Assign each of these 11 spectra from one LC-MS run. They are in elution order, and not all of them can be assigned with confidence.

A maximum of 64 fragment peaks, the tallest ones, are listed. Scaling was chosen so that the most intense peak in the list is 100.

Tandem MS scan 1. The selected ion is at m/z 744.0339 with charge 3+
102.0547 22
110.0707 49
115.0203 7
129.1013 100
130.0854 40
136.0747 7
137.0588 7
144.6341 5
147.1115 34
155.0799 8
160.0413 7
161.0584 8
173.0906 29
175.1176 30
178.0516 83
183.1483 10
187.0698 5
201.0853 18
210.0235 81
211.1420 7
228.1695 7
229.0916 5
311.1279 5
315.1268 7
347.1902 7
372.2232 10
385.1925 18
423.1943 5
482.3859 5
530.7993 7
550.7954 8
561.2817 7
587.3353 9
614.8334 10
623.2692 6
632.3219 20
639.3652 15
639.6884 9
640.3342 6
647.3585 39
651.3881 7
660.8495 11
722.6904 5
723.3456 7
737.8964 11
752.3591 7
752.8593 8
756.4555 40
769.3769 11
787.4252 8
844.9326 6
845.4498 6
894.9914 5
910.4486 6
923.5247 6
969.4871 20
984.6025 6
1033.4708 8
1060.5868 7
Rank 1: M(ox)GNERVTTQNLTVHAVDAEK via the M+1 peak
Reliability: 90%
Other possibilities: n/a
Chemical formula: C91H153N29O34S
Theoretical neutral mass: 2228.0855 Da
Protein: Large ribosomal subunit protein uL3 (rplC, Q9L0E0)
Protein's organism: Streptomyces coelicolor
Peak assignments: 102.05 imm(E) | 110.07 imm(H) | 129.10 y1-H2O | 130.09 y1-NH3 | 147.11 y1 | 347.19 y3 | 385.19 y7++ | 423.19 int HAVD | 561.28 y5 | 632.32 y6 | 752.36 y7-NH3 | 769.38 y7 | 969.49 y9 | 1033.47 b9

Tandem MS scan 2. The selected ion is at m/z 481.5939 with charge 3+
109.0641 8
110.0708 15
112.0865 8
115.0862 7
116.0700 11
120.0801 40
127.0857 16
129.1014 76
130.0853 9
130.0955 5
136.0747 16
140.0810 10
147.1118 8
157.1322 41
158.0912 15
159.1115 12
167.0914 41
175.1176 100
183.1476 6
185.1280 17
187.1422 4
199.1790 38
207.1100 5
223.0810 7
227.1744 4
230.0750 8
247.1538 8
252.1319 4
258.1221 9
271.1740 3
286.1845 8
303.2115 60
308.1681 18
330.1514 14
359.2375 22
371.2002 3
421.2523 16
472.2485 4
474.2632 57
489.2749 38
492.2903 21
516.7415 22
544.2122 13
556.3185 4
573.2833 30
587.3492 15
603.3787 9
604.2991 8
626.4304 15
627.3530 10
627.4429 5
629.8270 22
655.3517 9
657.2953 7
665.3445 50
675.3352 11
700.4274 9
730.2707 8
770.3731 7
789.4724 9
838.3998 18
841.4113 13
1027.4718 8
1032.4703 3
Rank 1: IALLH(cam)YADGEKR
Reliability: 90%
Other possibilities: n/a
Chemical formula: C64H103N19O19
Theoretical neutral mass: 1441.7678 Da
Protein: Large ribosomal subunit protein uL2 (rplB, Q9L0D7)
Protein's organism: Streptomyces coelicolor
Peak assignments: 110.07 imm(H) | 112.09 imm(R-NH3) | 136.07 imm(Y) | 157.13 a2 | 158.09 y1-NH3 | 175.12 y1 | 185.13 b2 | 199.18 int LL-CO | 227.17 int LL | 286.18 y2-NH3 | 303.21 y2 | 308.17 int LH(cam) | 421.25 int LLH(cam) | 472.25 y4-NH3 | 489.27 y4 | 492.29 int ALLH(cam) | 516.74 y8++ | 544.21 int H(cam)YAD | 573.28 y9++ | 604.30 y5 | 629.83 y10++ | 665.34 y11++ | 675.34 y6 | 838.40 y7 | 1032.47 y8

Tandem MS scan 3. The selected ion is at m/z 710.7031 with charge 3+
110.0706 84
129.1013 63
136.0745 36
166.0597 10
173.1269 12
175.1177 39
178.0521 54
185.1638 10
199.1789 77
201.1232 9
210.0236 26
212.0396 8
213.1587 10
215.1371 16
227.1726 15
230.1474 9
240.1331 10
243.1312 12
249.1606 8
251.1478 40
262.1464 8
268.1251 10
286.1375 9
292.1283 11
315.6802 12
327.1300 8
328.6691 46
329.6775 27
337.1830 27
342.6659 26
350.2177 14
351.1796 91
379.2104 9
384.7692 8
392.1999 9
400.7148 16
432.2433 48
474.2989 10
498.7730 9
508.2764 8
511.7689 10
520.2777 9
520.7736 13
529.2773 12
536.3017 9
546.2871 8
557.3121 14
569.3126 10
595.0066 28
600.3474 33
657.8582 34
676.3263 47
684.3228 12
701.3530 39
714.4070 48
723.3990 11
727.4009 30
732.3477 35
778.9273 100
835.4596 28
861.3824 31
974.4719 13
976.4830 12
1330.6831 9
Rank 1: (carb)-HNRIHVVTGVIEGENPSTK
Reliability: 25%
Other possibilities: n/a
Peak assignments: 110.07 imm(H) | 129.10 y1-H2O | 230.15 y2-H2O | 268.13 int PST-H2O | 286.14 int PST | 342.67 b5-NH3++ | 350.22 int IHV | 351.18 b5++ | 392.20 b6-NH3++ | 400.71 b6++ | 432.24 y4 | 520.28 b9-H2O++ | 520.77 b9-NH3++ | 529.28 b9++ | 546.29 y5 | 684.32 b5-NH3 | 701.35 b5 | 732.35 y7 | 861.38 y8 | 974.47 y9 | 1330.68 y13

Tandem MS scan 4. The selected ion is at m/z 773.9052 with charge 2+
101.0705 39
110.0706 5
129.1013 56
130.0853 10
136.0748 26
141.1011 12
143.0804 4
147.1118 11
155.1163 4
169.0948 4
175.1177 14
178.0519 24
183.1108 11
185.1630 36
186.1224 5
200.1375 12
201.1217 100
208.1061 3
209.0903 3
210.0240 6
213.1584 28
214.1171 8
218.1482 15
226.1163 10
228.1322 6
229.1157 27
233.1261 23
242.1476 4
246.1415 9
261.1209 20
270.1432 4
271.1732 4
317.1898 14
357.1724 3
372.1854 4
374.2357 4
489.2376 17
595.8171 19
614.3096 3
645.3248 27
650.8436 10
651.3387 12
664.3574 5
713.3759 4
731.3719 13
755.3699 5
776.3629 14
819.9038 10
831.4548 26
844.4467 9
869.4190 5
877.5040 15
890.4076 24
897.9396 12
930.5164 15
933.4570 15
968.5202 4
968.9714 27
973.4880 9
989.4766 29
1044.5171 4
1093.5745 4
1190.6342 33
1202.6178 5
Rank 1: DLQPYVGK(cam)ELEAK
Reliability: 50%
Other possibilities: DLQPYVGKELE(cam)AK (10%); DLQPYVGKE(cam)LEAK (10%)
Localization is not certain.
Peak assignments (first sequence): 101.07 imm(Q) | 129.10 y1-H2O | 130.09 y1-NH3 | 136.07 imm(Y) | 147.11 y1 | 200.14 y2-H2O | 201.12 a2 | 218.15 y2 | 229.12 b2 | 357.17 b3 | 372.19 int GK(cam)E | 595.82 y10++ | 650.84 y11-H2O++ | 651.34 y11-NH3++ | 755.37 b7-H2O | 831.45 y7 | 930.52 y8 | 1093.57 y9 | 1190.63 y10

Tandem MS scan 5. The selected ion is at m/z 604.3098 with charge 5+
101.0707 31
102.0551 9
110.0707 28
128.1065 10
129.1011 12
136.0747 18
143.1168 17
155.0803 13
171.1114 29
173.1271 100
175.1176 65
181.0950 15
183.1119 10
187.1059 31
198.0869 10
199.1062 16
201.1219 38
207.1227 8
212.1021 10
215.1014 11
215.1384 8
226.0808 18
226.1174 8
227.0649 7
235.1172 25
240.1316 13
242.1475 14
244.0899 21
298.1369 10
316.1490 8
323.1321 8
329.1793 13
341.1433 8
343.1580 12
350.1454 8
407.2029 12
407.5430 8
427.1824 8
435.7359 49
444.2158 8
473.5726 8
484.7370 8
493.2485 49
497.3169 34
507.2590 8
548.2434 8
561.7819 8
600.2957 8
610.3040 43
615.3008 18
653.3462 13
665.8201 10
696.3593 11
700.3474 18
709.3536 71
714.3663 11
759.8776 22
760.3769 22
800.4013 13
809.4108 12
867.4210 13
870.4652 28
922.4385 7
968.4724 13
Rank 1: SLQATGLEVGSIQDVTPTPHN(deam)GC(cam)RPPKR via the M+1 peak
Reliability: 80%
Other possibilities: n/a
Peak assignments: 101.07 imm(Q) | 102.06 imm(E) | 110.07 imm(H) | 143.12 int GL-CO | 171.11 int GL | 173.13 a2 | 175.12 y1 | 181.10 int TP-H2O | 183.11 b2-H2O | 187.11 int DV-CO | 199.11 int TP | 201.12 b2 | 207.12 int PH-CO | 215.10 int DV | 235.12 int PH | 242.15 int LQ | 244.09 int QD | 298.14 int DVT-H2O | 316.15 int DVT | 329.18 b3 | 343.16 int QDV | 350.15 int PHN(deam) | 407.20 y10+++ | 435.74 y7++ | 484.74 y8-NH3++ | 493.25 y8++ | 497.32 y4 | 548.24 int PTPHN(deam) | 561.78 y9++ | 610.30 y10++ | 700.35 y12-H2O++ | 709.35 y12++ | 759.88 y13++ | 760.38 y13++ iso1 | 800.40 b8 | 809.41 y14++ | 870.47 y7 | 922.44 y16-NH3++ | 968.47 y8-NH3

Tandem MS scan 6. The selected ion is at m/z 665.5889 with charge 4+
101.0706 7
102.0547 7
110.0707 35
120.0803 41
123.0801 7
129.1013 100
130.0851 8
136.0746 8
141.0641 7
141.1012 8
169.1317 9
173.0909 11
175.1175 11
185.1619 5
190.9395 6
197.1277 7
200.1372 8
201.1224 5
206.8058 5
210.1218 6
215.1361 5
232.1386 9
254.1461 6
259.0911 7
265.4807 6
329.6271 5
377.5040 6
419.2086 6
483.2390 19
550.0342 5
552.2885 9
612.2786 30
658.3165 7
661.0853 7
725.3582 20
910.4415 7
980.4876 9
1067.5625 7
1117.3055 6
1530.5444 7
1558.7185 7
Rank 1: EAKEELFNLRFQAATGQLENHGR via the M+1 peak
Reliability: 80%
Other possibilities: EAKEELFN(deam)LRFQAATGQLENHGR (5%)
The extra dalton could be deamidation or an isotope peak.
Protein: Large ribosomal subunit protein uL29 (rpmC, Q9L0D2)
Protein's organism: Streptomyces coelicolor
Peak assignments (first sequence): 101.07 imm(Q) | 102.05 a1 | 110.07 imm(H) | 120.08 imm(F) | 173.09 a2 | 175.12 y1 | 232.14 y2 | 483.24 y4 | 612.28 y5 | 725.36 y6 | 910.44 y8

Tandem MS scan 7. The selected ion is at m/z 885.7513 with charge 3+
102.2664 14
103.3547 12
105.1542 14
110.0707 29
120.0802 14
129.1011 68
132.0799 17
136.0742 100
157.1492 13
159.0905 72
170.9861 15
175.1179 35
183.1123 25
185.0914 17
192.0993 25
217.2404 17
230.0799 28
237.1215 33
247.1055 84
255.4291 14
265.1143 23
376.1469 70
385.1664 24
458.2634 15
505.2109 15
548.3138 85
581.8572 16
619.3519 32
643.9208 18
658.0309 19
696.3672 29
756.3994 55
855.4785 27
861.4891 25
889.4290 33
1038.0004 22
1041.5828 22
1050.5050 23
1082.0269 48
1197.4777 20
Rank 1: YTEVSGGPSPTADFSM(ox)GVVHAPYLR via the M+1 peak
Reliability: 90%
Other possibilities: n/a
Chemical formula: C118H176N30O38S
Theoretical neutral mass: 2653.2483 Da
Protein: Secreted protein (SCO3582, Q9X935)
Protein's organism: Streptomyces coelicolor
Peak assignments: 110.07 imm(H) | 120.08 imm(F) | 136.07 imm(Y) | 175.12 y1 | 185.09 int PS | 237.12 a2 | 247.11 b2-H2O | 265.11 b2 | 376.15 b3-H2O | 385.17 int PTAD | 548.31 y4 | 619.35 y5 | 855.48 y7 | 1038.00 y20++

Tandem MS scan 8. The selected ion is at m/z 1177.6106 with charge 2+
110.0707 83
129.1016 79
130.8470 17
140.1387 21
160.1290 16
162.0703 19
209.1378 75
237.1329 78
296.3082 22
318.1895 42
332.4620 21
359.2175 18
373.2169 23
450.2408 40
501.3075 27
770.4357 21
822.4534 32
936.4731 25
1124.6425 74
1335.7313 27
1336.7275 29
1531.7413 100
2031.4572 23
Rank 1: HVVNPFKPSWGEPYVDQVVR via the M+1 peak
Reliability: 60%
Other possibilities: n/a
Peak assignments: 110.07 imm(H) | 209.14 a2 | 237.13 b2 | 318.19 b3-H2O | 373.22 int PFK | 450.24 b4 | 501.31 y4 | 822.45 b7 | 1531.74 y13

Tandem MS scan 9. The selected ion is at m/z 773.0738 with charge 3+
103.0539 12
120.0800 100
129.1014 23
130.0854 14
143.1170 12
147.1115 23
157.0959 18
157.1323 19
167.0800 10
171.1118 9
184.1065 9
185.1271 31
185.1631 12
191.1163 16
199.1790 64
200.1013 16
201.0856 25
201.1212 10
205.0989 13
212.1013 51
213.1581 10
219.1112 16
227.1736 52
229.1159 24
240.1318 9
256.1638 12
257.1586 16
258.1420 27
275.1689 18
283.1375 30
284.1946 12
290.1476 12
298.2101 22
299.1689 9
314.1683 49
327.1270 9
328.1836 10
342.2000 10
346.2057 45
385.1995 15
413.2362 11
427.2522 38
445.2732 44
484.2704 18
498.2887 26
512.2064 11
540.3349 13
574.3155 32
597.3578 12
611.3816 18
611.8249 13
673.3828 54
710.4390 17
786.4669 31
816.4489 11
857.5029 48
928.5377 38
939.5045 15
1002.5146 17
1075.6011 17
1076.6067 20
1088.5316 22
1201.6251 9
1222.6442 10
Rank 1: TMTERLLNELLDASNGLGAAVK via the M+1 peak
Reliability: 80%
Other possibilities: n/a
Peak assignments: 129.10 y1-H2O | 130.09 y1-NH3 | 147.11 y1 | 205.10 a2 | 445.27 y5 | 816.45 y9 | 1002.51 y11 | 1088.53 b9 | 1201.63 b10

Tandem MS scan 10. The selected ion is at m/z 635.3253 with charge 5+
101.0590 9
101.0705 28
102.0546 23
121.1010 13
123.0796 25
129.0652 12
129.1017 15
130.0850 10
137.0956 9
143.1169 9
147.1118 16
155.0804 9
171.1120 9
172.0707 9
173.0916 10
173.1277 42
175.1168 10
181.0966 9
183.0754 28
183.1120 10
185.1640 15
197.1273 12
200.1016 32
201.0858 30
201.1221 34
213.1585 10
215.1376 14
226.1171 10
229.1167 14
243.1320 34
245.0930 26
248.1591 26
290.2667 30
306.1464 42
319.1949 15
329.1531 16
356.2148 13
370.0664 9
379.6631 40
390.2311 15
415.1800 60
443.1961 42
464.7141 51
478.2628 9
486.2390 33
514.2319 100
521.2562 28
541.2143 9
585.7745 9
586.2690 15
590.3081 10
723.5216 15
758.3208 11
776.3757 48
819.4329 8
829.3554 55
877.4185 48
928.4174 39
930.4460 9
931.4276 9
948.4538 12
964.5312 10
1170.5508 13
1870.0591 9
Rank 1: RGDNAPM(ox)AVIELVEALTVAQQATGEAEAATK via the M+2 peak
Reliability: 95%
Other possibilities: n/a
Chemical formula: C133H224N38O49S
Theoretical neutral mass: 3169.5925 Da
Protein: Large ribosomal subunit protein bL17 (rplQ, O86775)
Protein's organism: Streptomyces coelicolor
Peak assignments: 101.07 imm(Q) | 102.05 imm(E) | 129.10 y1-H2O | 130.09 y1-NH3 | 143.12 int AV-CO | 147.11 y1 | 155.08 int AT-H2O | 171.11 int AV | 173.09 int AT | 173.13 int TV-CO | 183.08 int EA-H2O | 183.11 int TV-H2O | 185.16 int VI-CO | 197.13 int LT-H2O | 200.10 int AQ | 201.09 int EA | 201.12 int TV | 213.16 int VI | 215.14 int LT | 229.12 int VE | 243.13 int IE | 245.09 int PM(ox) | 248.16 y2 | 306.15 b6++ | 319.19 y3 | 329.15 b3 | 356.21 int IEL | 379.66 b7++ | 390.23 y4 | 415.18 b8++ | 443.20 b4 | 464.71 b9++ | 486.24 a5 | 514.23 b5 | 521.26 b10++ | 585.77 b11++ | 590.31 y6 | 758.32 b7 | 776.38 y8 | 829.36 b8 | 877.42 y9 | 928.42 b9 | 930.45 y10-H2O | 931.43 y10-NH3 | 948.45 y10 | 1170.55 b11

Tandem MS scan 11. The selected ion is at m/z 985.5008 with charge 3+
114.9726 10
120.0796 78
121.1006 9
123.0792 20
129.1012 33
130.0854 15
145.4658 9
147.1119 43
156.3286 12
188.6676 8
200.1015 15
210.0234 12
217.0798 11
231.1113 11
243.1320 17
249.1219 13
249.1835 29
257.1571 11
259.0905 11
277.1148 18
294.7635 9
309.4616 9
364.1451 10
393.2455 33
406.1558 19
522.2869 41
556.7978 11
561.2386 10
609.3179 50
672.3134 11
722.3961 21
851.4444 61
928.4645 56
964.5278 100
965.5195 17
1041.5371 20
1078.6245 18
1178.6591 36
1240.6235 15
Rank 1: AK(cam)LSQDDLLAQFEEMTLIELSEFVK
Reliability: 40%
Other possibilities: (cam)-AKLSQDDLLAQFEEMTLIELSEFVK (25%)
Localization is not certain.
Peak assignments (first sequence): 120.08 b2-H2O++ | 129.10 y1-H2O | 130.09 y1-NH3 | 147.11 y1 | 200.10 int AQ | 217.08 int SE | 243.13 int IE | 249.12 int FE-CO | 257.16 b2 | 259.09 int EE | 277.11 int FE | 364.15 int SEF | 393.25 y3 | 406.16 int FEE | 522.29 y4 | 556.80 b10++ | 609.32 y5 | 722.40 y6 | 851.44 y7 | 928.46 b8 | 964.53 y8 | 1041.54 b9 | 1178.66 y10 | 1240.62 y21-H2O++

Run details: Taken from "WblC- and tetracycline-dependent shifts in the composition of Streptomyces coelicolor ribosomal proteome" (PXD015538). The origin of the sample is Streptomyces coelicolor A3(2). Sample conditions: strain: A3(2); material: 70S ribosome fraction; genotype: wblC deletion mutant; treatment: tetracycline; dose: 0.25 µg/ml; time: 2 h. Proteins were subjected to digestion with trypsin. The mass spectrometer used was Q Exactive, with HCD as the fragmentation method.